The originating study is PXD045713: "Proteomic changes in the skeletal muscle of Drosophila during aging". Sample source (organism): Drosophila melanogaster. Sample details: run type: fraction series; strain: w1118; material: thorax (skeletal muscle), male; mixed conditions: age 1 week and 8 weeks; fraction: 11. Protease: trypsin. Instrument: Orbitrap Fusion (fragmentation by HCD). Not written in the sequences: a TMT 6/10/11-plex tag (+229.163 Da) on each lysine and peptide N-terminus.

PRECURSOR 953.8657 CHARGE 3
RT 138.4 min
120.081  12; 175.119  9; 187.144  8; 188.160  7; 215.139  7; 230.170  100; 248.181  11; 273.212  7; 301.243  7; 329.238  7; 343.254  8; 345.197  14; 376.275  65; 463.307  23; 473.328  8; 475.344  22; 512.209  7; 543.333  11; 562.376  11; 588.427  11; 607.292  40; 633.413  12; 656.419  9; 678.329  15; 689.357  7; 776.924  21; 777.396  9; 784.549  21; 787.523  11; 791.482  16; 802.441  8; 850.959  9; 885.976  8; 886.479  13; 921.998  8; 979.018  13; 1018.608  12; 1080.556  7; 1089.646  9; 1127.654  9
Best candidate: DFDAVGFVKDFAAGGISAAVSK [very high]
Bond coverage: 13 of 21
Protein: ADP,ATP carrier protein (sesB, Q26365)
Location: 17-38
Peak annotations:
120.081  12 (imm(F)); 175.119  9 (unassigned); 187.144  8 (unassigned); 188.160  7 (unassigned); 215.139  7 (unassigned); 230.170  100 (cleaved tag); 248.181  11 (unassigned); 273.212  7 (unassigned); 301.243  7 (unassigned); 329.238  7 (unassigned); 343.254  8 (unassigned); 345.197  14 (b1); 376.275  65 (y1); 463.307  23 (y2); 473.328  8 (unassigned); 475.344  22 (unassigned); 512.209  7 (unassigned); 543.333  11 (unassigned); 562.376  11 (y3); 588.427  11 (unassigned); 607.292  40 (b3); 633.413  12 (y4); 656.419  9 (unassigned); 678.329  15 (b4); 689.357  7 (unassigned); 776.924  21 (b10^2); 777.396  9 (b5); 784.549  21 (unassigned); 787.523  11 (unassigned); 791.482  16 (y6); 802.441  8 (unassigned); 850.959  9 (unassigned); 885.976  8 (b12^2); 886.479  13 (b12^2+i); 921.998  8 (unassigned); 979.018  13 (unassigned); 1018.608  12 (y9); 1080.556  7 (b8); 1089.646  9 (y10); 1127.654  9 (unassigned)